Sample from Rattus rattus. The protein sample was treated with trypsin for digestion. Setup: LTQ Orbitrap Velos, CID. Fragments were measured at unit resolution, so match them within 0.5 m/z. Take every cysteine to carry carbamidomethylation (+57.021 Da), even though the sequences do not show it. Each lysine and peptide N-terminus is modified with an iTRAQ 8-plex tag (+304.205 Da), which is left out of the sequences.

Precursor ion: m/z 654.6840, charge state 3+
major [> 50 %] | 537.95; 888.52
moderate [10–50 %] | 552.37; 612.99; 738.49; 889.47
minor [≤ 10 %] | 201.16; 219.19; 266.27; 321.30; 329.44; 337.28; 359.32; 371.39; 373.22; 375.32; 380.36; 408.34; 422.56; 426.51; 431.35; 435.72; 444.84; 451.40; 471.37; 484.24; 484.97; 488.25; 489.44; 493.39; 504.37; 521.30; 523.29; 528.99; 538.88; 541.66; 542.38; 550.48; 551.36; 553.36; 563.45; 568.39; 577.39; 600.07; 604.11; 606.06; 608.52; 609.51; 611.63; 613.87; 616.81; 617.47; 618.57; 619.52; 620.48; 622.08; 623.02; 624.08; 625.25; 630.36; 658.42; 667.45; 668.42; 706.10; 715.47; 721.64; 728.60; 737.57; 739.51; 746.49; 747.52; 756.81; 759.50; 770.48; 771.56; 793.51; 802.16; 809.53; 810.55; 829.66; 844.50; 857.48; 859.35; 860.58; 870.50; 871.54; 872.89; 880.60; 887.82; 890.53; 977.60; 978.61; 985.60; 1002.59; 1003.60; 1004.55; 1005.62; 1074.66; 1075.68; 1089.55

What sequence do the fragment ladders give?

The 3+ precursor ion, m/z 654.6840, has neutral mass 1961.030 Da.

y series read C-terminus first; origin at water plus a proton (19.018):
y1 451.40: +432.38 = K(+304.21)
y2 552.37: +100.97 = T
y3 667.45: +115.08 = D
y4 738.49: +71.04 = A
y5 809.53: +71.04 = A
y6 880.60: +71.07 = A
y7 977.60: +97.00 = P
y8 1074.66: +97.06 = P
End of the y ladder to MH+: 887.38 = residues left unassigned

b ladder from the N-terminus, baseline proton = 1.007:
b2 521.30: +520.29 = a gap consistent with D + T, or E + S, after taking off the terminal +304.21
b3 658.42: +137.12 = H
b4 759.50: +101.08 = T
b5 888.52: +129.02 = E

Sequence with mass gaps: [520.29 Da]HTEPPAAADTK.

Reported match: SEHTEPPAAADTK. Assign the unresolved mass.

520.29 = (itraq8)-SE (calculated 520.280)
Peptide mass: 1961.032 Da (calculated).

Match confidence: 99%
Matched peaks:
- 537.95: y8(2+)
- 888.52: b5
- 889.47: b5 iso1
- 612.99: b9(2+)
- 552.37: y2
- 738.49: y4
- 667.45: y3
- 451.40: y1
- 577.39: b8(2+)
- 870.50: b5-18
- 809.53: y5
- 1074.66: y8
- 977.60: y7
- 521.30: b2
- 759.50: b4
- 871.54: b5-18 iso1
- 1075.68: y8 iso1
- 880.60: y6
- 658.42: b3
- 739.51: y4 iso1
- 553.36: y2 iso1
- 489.44: y7(2+)
- 978.61: y7 iso1
- 668.42: y3 iso1
- 810.55: y5 iso1